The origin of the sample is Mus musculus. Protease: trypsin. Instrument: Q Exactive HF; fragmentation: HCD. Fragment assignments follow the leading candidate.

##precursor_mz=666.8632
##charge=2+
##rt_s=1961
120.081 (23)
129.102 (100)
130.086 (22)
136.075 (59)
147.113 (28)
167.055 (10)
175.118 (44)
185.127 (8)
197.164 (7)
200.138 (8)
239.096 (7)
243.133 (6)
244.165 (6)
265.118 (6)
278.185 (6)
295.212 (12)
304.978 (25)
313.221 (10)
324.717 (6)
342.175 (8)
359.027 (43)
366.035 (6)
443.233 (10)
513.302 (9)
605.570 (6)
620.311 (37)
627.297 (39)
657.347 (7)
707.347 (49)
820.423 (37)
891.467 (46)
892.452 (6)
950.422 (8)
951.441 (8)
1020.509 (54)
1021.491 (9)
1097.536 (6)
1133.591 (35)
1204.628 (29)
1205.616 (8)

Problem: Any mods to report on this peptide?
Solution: No modifications to list.

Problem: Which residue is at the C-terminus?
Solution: R, that is, arginine.

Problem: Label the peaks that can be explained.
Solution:
175.12,y1
620.31,y5
707.35,y6
820.42,y7
891.47,y8
1020.51,y9
1133.59,y10
1204.63,y11
200.14,b2
313.22,b3
513.30,b5
295.21,b3-H2O
185.13,AI internal
243.13,IE internal
136.08,immonium Y

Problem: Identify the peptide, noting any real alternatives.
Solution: KAIEAISPGQYR, secure, 99%

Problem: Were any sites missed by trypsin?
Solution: Yes, 1: after K1.

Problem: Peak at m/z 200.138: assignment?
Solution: At m/z 200.138 the ion is b2, which denotes the first 2 residues (KA), charge 1+.

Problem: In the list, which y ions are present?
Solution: y1, y5, y6, y7, y8, y9, y10 and y11.

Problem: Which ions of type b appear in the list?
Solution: b2, b3 and b5.